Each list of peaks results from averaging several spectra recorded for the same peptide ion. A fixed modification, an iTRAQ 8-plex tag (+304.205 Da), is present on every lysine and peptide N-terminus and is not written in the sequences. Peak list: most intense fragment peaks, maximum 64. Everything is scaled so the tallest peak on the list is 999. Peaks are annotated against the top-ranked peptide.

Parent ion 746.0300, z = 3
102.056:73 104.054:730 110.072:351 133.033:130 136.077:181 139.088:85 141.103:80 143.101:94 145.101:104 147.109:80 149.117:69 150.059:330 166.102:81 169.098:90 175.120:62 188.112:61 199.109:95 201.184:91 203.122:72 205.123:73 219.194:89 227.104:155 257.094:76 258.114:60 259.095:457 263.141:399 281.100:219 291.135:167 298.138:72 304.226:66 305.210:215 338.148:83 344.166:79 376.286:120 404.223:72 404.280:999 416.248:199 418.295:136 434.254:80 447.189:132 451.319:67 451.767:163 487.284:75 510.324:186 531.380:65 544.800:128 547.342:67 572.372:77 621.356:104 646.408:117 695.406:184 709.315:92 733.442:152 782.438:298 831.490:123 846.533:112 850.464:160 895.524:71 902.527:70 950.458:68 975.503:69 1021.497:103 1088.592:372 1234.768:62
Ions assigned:
ion	m/z
E immonium	102.056
M immonium	104.054
H immonium	110.072
Y immonium	136.077
y1	150.059
y2	281.100
internal-PEA	298.138
tag ion	305.210
internal-AEH	338.148
a1	376.286
b1	404.280
internal-PAYD	447.189
b3	572.372
b5	850.464
Best match: VPAYDPEAVAEHAIGMMM
ID confidence: high
Elemental formula: C91[13C]7H154N23[15N]O29S3; Theoretical neutral mass: 2235.0681 Da; Explained intensity: 38%; Protein: D-lactate dehydrogenase (ldhA, P52643); Residues: 97-114; Taxon: Escherichia coli

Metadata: The sample derives from Escherichia coli. Fragmentation | HCD.